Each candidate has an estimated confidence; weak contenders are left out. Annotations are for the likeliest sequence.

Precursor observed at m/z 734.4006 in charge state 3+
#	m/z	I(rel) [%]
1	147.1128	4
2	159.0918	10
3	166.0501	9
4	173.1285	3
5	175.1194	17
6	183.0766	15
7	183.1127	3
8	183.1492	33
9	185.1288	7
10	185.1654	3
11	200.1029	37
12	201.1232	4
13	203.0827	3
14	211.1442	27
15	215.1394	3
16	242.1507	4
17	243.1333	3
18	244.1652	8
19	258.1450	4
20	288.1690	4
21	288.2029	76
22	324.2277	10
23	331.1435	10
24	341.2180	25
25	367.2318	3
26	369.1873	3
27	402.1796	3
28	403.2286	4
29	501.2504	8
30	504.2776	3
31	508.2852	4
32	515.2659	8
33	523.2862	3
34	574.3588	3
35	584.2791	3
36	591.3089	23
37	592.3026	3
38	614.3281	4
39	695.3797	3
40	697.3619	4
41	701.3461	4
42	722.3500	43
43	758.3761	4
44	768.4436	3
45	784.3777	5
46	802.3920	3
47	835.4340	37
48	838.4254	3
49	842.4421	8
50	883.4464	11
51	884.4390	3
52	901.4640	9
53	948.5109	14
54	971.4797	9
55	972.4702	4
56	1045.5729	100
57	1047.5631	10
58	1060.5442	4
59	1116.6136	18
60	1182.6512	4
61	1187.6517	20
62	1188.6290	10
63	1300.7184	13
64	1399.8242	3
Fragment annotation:
159.0918  immonium W
173.1285  internal TV-28
175.1194  y1
183.0766  b2-17
183.1127  internal TV-18
183.1492  internal PL-28
185.1288  internal AL
200.1029  b2
201.1232  internal TV
203.0827  internal MA
211.1442  internal PL
288.2029  y2
324.2277  internal PLL
331.1435  b3
402.1796  b4
403.2286  y3
504.2776  y4
515.2659  b5
523.2862  y9^2
591.3089  y5
701.3461  b6
722.3500  y6
784.3777  b7-18
802.3920  b7
835.4340  y7
883.4464  b8-18
884.4390  b8-17
901.4640  b8
948.5109  y8
1045.5729  y9
1116.6136  y10
1187.6517  y11
1300.7184  y12
Candidate sequences:
1. AQMALWTVLAAPLLMSTDLR	0.99
Chemical formula: C99H165N25O27S2 | Calculated monoisotopic mass: 2200.1748 Da | Intensity explained: 78% | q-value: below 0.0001 | Protein's organism: Homo sapiens | Neutral mass: 2200.180 Da | Order taken from the database: A1-Q2

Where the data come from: Organism(s): Homo sapiens. Sample conditions: material: primary meningeal cells; extract: tryptic digest, total proteome. Proteolytic enzyme: trypsin. The experiment used Q Exactive HF as its mass spectrometer.